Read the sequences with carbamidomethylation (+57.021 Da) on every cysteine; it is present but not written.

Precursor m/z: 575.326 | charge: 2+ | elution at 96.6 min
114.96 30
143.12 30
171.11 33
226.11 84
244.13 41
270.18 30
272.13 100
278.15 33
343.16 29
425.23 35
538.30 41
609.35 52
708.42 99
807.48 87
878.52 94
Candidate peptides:
* DGVAVVALFMK, very strong
Modified residues: none
Molecular formula: C53H88N12O14S
Explained intensity: 81%
Protein match: Carbonic anhydrase (LOC110086874, A0A6J0UZP5)
Taxon: Pogona vitticeps
Neutral mass: 1148.637 Da
Order not fixed by the main ion series: D1-V3, A7-L8, M10-K11
Ions assigned: y_2 = 278.15 | y_3 = 425.23 | y_5 = 609.35 | y_6 = 708.42 | y_7 = 807.48 | y_8 = 878.52 | b_3 = 272.13 | b_4 = 343.16 | a_3 = 244.13 | internal-VA-CO = 143.12 | internal-VA = 171.11 | internal-VAV = 270.18

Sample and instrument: The study covers Anolis carolinensis and Pogona vitticeps. The sample: material: back skin. Enzyme: trypsin. Recorded with HCD fragmentation (instrument: Orbitrap Exploris 480).